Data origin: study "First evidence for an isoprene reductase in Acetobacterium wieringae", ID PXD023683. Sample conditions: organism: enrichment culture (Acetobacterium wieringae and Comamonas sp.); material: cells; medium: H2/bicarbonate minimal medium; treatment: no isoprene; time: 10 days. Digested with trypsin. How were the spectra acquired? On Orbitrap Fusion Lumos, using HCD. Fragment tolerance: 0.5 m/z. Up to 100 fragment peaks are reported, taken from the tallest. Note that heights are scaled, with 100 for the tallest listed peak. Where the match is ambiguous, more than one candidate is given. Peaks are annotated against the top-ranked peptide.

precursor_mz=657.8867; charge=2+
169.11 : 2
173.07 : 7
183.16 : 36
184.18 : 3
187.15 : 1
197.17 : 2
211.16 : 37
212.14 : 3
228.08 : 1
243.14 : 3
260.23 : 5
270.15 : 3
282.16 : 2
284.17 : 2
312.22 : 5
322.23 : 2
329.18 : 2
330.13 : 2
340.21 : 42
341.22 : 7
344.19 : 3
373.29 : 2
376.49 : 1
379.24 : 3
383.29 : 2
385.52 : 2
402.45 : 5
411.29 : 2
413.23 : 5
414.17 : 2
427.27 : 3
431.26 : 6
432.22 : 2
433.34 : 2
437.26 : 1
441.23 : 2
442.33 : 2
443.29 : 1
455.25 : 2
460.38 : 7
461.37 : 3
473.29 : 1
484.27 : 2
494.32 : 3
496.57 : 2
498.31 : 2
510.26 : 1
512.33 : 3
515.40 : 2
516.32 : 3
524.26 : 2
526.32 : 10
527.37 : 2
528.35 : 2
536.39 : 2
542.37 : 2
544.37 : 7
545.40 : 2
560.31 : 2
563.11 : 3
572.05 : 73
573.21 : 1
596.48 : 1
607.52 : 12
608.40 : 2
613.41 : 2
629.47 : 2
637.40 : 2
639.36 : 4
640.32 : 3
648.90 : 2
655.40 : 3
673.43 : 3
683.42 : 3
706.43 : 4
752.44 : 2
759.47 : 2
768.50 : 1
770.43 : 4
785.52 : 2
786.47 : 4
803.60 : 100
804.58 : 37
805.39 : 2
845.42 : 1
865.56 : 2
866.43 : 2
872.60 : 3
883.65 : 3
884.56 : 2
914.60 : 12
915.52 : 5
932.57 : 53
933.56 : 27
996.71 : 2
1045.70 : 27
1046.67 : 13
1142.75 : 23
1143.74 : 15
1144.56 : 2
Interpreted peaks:
- 260.23: y2
- 460.38: y4
- 607.52: y5
- 706.43: y6
- 803.60: y7
- 402.45: y7++
- 932.57: y8
- 1045.70: y9
- 1142.75: y10
- 572.05: y10++
- 173.07: b2
- 270.15: b3
- 383.29: b4
- 512.33: b5
- 243.14: y2-NH3
- 785.52: y7-H2O
- 786.47: y7-NH3
- 494.32: b5-H2O
- 914.60: y8-H2O or a9
- 461.37: y4 13C
- 608.40: y5 13C
- 804.58: y7 13C
- 933.56: y8 13C
- 1046.67: y9 13C
- 1143.74: y10 13C
Proposed sequence: TAPLEPVFSILK
Confidence: 0.99
Molecular formula: C63H103N13O17
Monoisotopic mass: 1313.7595 Da
Precursor mass error: -0.5 ppm
Cleavages seen: 8 of 11
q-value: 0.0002
Measured neutral mass: 1313.759 Da